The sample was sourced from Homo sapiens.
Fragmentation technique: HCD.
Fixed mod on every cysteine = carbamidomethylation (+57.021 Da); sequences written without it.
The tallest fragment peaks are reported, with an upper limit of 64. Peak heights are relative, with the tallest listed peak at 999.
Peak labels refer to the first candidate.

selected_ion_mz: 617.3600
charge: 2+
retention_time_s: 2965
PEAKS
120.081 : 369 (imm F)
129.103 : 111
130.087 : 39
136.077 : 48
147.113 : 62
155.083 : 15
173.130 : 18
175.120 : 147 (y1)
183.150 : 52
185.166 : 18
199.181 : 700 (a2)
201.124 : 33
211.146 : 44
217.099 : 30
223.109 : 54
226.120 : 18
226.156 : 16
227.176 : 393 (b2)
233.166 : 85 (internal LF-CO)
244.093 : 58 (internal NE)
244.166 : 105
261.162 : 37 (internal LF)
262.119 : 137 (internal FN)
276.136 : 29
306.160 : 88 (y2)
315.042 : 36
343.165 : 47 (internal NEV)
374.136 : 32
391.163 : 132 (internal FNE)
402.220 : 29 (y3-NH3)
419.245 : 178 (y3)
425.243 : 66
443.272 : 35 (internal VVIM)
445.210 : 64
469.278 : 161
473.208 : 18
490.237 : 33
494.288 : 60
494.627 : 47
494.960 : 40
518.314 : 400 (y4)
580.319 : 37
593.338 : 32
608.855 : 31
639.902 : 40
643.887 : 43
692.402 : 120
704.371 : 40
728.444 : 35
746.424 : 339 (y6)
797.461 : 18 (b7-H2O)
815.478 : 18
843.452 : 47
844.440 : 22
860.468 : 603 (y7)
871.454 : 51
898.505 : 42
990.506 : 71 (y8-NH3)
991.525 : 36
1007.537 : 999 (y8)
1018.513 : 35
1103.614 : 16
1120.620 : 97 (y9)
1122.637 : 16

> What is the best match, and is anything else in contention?
1. LLFNEVVIMR [0.90]

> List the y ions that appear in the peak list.
y1, y2, y3, y4, y6, y7, y8 and y9.

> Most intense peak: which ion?
m/z 1007.537 represents y8, namely the last 8 residues (FNEVVIMR), charge 1+.